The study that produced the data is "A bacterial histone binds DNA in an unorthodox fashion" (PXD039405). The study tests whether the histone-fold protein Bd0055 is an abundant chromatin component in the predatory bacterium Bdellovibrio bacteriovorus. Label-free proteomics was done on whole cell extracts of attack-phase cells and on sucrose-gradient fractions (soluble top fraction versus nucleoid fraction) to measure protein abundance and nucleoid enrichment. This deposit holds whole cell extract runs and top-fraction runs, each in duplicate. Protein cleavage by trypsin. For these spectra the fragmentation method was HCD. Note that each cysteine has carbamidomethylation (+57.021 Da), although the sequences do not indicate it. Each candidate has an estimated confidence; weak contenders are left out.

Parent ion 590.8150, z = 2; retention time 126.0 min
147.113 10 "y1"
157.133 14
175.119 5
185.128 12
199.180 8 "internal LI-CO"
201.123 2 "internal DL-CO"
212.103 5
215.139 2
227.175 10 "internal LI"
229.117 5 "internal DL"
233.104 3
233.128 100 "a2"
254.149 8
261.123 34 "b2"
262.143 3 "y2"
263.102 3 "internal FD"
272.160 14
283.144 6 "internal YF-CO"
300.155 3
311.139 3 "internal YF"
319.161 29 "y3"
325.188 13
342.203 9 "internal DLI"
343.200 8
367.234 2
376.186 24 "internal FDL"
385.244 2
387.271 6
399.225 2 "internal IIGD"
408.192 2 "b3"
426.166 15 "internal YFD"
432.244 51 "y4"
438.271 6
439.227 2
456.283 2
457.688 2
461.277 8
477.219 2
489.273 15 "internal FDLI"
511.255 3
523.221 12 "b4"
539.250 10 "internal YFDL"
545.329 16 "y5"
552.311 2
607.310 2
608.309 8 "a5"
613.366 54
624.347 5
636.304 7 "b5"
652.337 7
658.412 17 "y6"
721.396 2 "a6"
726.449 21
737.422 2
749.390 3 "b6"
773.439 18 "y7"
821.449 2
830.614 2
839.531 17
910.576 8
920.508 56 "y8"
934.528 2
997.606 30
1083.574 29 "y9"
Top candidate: PYFDLIIGDK
Posterior probability: 0.99
Monoisotopic mass: 1179.6176 Da
Precursor mass error: -1.8 ppm
Share of listed intensity explained: 65%
Backbone bonds with an ion: 9 of 9
Source protein: Glutathione S-transferase (B9G79_03200, A0A1Z3N597)
Location: 10-19
Species: Bdellovibrio bacteriovorus
Neutral mass: 1179.615 Da